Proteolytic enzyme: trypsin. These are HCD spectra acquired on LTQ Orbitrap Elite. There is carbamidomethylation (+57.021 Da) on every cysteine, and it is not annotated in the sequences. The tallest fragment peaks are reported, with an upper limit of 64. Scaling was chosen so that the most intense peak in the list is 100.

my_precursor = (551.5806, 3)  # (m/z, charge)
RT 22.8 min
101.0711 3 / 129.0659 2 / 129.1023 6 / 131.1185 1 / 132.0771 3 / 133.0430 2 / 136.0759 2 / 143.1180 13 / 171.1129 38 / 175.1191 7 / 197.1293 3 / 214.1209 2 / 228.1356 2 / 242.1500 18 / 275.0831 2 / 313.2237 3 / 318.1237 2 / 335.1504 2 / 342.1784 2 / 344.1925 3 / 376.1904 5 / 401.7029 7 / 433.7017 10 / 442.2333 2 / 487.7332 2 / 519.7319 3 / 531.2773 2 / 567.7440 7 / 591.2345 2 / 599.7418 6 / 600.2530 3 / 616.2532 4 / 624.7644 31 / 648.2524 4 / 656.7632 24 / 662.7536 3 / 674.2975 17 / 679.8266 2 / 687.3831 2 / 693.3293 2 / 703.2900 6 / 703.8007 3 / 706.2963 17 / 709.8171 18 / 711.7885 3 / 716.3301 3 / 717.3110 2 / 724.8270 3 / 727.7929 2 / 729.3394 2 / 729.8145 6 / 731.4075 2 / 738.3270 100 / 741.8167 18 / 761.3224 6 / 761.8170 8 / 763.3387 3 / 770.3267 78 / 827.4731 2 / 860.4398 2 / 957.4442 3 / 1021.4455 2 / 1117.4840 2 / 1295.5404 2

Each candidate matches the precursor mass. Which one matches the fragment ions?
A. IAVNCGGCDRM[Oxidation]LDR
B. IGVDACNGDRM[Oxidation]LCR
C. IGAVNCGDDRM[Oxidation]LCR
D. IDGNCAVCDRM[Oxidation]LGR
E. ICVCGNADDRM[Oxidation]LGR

Option: C; peptide: IGAVNCGDDRM[Oxidation]LCR. How many b and y ions does each candidate match? 3 for A, 7 for B, 12 for C, 2 for D and 2 for E.

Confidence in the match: 99%
Annotation:
| m/z | ion |
|---|---|
| 738.3270 | y13-CH4SO^2+ |
| 770.3267 | y13^2+ |
| 171.1129 | b2 |
| 624.7644 | y10-CH4SO^2+ |
| 656.7632 | y10^2+ |
| 741.8167 | y12^2+ |
| 709.8171 | y12-CH4SO^2+ |
| 242.1500 | b3 |
| 706.2963 | y11^2+ |
| 674.2975 | y11-CH4SO^2+ |
| 143.1180 | a2 |
| 433.7017 | y6^2+ |
| 761.8170 | y13-NH3^2+ |
| 175.1191 | y1 |
| 401.7029 | y6-CH4SO^2+ |
| 567.7440 | y9-CH4SO^2+ |
| 599.7418 | y9^2+ |
| 761.3224 | y13-H2O^2+ |
| 376.1904 | y5^2+ |
| 648.2524 | y10-NH3^2+ |
| 101.0711 | internal GA-CO |
| 519.7319 | y8^2+ |
| 344.1925 | y5-CH4SO^2+ |
| 228.1356 | internal GAV |
| 129.0659 | internal GA |
| 275.0831 | internal NC |
| 342.1784 | internal GAVN |
| 214.1209 | internal VN |
| 591.2345 | y9-NH3^2+ |
| 318.1237 | y2-NH3 |
| 133.0430 | immonium C(cam) |
| 335.1504 | y2 |